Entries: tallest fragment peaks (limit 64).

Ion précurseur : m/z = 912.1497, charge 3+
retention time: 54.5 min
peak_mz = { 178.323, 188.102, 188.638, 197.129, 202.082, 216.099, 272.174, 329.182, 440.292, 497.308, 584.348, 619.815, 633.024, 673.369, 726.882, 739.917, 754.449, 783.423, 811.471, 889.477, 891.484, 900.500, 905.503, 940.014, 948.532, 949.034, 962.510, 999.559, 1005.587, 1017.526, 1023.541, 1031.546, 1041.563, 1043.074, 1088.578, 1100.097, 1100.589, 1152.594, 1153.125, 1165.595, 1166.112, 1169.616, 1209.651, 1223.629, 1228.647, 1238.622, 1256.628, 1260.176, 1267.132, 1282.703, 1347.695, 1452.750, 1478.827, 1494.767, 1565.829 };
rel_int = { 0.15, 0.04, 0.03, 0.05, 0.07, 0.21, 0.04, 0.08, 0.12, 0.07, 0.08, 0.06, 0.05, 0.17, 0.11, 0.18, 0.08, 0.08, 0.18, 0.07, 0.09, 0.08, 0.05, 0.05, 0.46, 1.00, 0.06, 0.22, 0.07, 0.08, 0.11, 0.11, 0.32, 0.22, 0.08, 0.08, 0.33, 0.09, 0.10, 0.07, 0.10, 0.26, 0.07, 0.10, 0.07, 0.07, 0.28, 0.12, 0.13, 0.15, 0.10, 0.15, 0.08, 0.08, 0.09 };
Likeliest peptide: NTTISRPPSAGSSPVLQETGGLSGPPVK 90%
Chemical formula: C117H196N34O41
Error: -0.9 ppm
Matched intensity: 52%
Cleavages seen: 13 of 27
Peaks accounted for:
m/z 440.29: y_4
m/z 497.31: y_5
m/z 584.35: y_6
m/z 754.45: y_8
m/z 811.47: y_9
m/z 1041.56: y_11
m/z 1169.62: y_12
m/z 1282.70: y_13
m/z 1478.83: y_15
m/z 739.92: y_15^2
m/z 1031.55: y_22^2
m/z 1153.13: y_24^2
m/z 1209.65: y_25^2
m/z 1260.18: y_26^2
m/z 216.10: b_2
m/z 673.37: b_6
m/z 1256.63: b_13
m/z 1452.75: b_15
m/z 726.88: b_15^2
m/z 1565.83: b_16
m/z 783.42: b_16^2
m/z 962.51: b_19^2
m/z 1023.54: y_11-18
m/z 1152.59: y_12-17
m/z 1100.59: y_23-18^2
m/z 1238.62: b_13-18
m/z 619.82: b_13-18^2
m/z 188.10: a_2
m/z 197.13: internal PV
m/z 329.18: internal TGGL

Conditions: Organisms in this study: Yarrowia lipolytica and Rhodotorula toruloides. The sample: strain: IFO0880; material: cells; method: label-free data-dependent acquisition, Orbitrap Fusion Lumos. The digest was prepared with trypsin. Fragmentation used: HCD.